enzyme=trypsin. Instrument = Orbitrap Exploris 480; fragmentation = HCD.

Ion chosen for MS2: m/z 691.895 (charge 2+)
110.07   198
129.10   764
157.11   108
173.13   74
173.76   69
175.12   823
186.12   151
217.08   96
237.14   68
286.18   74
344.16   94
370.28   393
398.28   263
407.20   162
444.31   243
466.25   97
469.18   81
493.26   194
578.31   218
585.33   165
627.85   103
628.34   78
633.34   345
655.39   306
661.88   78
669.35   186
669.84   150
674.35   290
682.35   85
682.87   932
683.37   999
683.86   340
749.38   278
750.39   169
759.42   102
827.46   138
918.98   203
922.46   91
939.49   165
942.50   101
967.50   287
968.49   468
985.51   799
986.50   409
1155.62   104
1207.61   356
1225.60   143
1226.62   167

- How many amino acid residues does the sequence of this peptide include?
  The peptide is 12 residues long.

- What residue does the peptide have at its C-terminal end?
  Arginine, symbol R.

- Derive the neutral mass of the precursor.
  (m/z − 1.00728) × 2 = 1381.775 Da.

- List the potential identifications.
  KVGIPEAEDRIR (confidence 99%)

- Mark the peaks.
  157.11 y1-H2O+, 175.12 y1+, 370.28 a4+, 398.28 b4+, 444.31 y3+, 493.26 y8++, 578.31 y10++, 627.85 y11++, 683.37 precursor-NH3++, 759.42 y6+, 922.46 b9-NH3+, 939.49 b9+, 967.50 y8-H2O+, 968.49 y8-NH3+, 985.51 y8+, 1155.62 y10+